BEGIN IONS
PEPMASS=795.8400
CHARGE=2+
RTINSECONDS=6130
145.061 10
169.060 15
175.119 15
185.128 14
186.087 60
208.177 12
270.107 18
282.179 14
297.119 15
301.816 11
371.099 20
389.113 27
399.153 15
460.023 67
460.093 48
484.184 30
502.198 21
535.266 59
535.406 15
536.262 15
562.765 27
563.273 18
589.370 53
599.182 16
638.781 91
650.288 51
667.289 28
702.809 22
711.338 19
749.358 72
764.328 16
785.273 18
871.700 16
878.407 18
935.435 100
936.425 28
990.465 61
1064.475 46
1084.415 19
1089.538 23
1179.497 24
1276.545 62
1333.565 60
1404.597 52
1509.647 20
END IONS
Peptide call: GQAGPDEGEVDSC[Carbamidomethyl]LR via the M+1 peak [strong, 85%]
Chemical formula: C62H100N20O27S
Matched intensity: 56%
From protein: Actin-related protein 2/3 complex subunit 5 (ARPC5, O15511)
Residues: 33-47
Neutral mass: 1589.665 Da (M+1 peak)
Order taken from the database: G1-Q2, S12-L14
Peak identities:
175.12: y_1
535.27: y_4
650.29: y_5
749.36: y_6
878.41: y_7
935.44: y_8
1064.48: y_9
1179.50: y_10
1276.55: y_11
638.78: y_11++
1333.57: y_12
667.29: y_12++
1404.60: y_13
702.81: y_13++
186.09: b_2
169.06: b_2-NH3
297.12: b_4-NH3
270.11: internal-GPD
399.15: internal-GPDE

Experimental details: Sampled organism(s): Homo sapiens. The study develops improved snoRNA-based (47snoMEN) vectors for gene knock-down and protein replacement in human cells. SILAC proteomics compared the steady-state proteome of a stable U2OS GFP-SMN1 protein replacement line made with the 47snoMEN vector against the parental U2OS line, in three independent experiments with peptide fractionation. Sample conditions: strain: U2OS; material: whole cell lysate; method: SILAC (light vs heavy arginine), Q Exactive Top10 DDA. Fragmentation was done with HCD.